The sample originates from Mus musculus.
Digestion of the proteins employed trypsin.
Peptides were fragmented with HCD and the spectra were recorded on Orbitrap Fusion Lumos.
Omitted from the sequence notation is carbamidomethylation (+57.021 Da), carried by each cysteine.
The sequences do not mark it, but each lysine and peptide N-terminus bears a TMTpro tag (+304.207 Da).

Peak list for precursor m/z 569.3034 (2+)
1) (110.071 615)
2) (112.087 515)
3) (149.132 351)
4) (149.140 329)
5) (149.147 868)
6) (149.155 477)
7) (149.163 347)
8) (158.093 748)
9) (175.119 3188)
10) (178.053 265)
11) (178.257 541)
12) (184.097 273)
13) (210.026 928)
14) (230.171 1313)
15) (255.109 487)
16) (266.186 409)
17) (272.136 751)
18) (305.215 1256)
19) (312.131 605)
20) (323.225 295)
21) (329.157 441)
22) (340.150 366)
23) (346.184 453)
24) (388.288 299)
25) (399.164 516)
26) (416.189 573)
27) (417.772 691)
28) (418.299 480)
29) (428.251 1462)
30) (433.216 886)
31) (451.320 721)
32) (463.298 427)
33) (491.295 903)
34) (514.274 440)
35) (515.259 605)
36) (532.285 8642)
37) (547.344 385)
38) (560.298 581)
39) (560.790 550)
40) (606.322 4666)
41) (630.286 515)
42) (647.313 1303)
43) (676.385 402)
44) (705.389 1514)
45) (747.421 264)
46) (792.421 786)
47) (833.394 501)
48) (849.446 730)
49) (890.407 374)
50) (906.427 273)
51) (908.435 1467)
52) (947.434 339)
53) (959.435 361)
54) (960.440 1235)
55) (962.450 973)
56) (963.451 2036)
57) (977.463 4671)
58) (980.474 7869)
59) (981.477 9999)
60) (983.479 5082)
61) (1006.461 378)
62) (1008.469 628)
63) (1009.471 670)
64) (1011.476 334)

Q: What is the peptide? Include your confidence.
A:
  WDVSGNR [0.99]

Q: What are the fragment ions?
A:
175.119 y1
346.184 y3
433.216 y4
532.285 y5
647.313 y6
491.295 b1
606.322 b2
705.389 b3
792.421 b4
849.446 b5
158.093 y1-NH3
272.136 y2-NH3
329.157 y3-NH3
416.189 y4-NH3
514.274 y5-H2O
515.259 y5-NH3
630.286 y6-NH3
463.298 a1
560.298 precursor-H2O²⁺
560.790 precursor-NH3²⁺
112.087 imm(R-NH3)
305.215 cleaved tag

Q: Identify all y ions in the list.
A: y1, y3, y4, y5 and y6.